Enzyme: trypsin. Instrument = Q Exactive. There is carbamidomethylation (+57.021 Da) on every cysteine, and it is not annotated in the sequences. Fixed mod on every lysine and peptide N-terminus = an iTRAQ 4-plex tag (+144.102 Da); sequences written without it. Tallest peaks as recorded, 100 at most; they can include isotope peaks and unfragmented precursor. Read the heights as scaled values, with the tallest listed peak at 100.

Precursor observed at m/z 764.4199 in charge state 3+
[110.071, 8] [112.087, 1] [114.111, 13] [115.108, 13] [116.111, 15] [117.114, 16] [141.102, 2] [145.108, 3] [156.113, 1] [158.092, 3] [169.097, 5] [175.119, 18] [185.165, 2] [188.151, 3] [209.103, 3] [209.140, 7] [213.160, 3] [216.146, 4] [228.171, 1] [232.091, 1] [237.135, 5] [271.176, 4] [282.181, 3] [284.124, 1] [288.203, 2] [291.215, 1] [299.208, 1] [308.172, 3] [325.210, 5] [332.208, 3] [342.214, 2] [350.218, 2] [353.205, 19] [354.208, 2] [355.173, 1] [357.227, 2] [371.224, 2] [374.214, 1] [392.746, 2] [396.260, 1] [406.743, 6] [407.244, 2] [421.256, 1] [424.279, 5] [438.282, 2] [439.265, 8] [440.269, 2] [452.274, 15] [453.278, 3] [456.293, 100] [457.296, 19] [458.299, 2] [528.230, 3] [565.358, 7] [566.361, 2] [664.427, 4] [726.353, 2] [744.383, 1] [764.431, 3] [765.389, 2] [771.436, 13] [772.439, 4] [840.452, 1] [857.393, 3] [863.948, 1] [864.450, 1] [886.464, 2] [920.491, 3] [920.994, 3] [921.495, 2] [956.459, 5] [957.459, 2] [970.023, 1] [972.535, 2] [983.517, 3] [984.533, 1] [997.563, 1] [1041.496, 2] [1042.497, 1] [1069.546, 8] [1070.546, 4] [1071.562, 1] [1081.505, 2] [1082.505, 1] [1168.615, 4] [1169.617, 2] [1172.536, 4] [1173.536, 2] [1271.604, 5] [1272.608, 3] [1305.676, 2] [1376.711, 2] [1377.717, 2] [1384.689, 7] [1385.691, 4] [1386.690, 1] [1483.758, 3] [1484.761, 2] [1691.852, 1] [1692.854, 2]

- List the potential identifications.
  AHVIVMAATNRPN(+0.98)SIDPALR (firm, 99%)

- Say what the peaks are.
  110.071 Imm-H | 112.087 Imm-R-NH3 | 114.111 tag reporter | 115.108 tag reporter | 116.111 tag reporter | 117.114 tag reporter | 141.102 internal PA-CO | 145.108 whole tag | 158.092 y(1)-NH3+ | 169.097 internal PA | 175.119 y(1)+ | 185.165 internal VI-CO | 188.151 a(1)+ | 209.140 internal HV-CO | 213.160 internal VI | 216.146 b(1)+ | 237.135 internal HV | 271.176 y(2)-NH3+ | 282.181 internal PAL | 284.124 internal DPA | 288.203 y(2)+ | 325.210 a(2)+ | 342.214 y(3)-NH3+ | 350.218 internal HVI | 353.205 b(2)+ | 354.208 b(2)+ isotope | 424.279 a(3)+ | 438.282 y(4)-H2O+ | 439.265 y(4)-NH3+ | 440.269 y(4)-NH3+ isotope | 452.274 b(3)+ | 453.278 b(3)+ isotope | 456.293 y(4)+ | 457.296 y(4)+ isotope | 458.299 y(4)+ 2nd isotope | 528.230 internal PN(+0.98)SID | 565.358 b(4)+ | 566.361 b(4)+ isotope | 664.427 b(5)+ | 771.436 y(7)+ | 772.439 y(7)+ isotope | 863.948 y(16)++ | 864.450 y(16)++ isotope | 886.464 y(8)+ | 920.491 y(17)++ | 920.994 y(17)++ isotope | 921.495 y(17)++ 2nd isotope | 970.023 y(18)++ | 983.517 y(9)+

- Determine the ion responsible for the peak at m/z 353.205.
  The peak at m/z 353.205 is b(2)+: the first 2 residues (AH), charge 1+.

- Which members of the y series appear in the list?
  y1, y2, y4, y7, y8, y9, y16, y17 and y18.

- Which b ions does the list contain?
  b1, b2, b3, b4 and b5.

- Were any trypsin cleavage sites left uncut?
  Count: 0.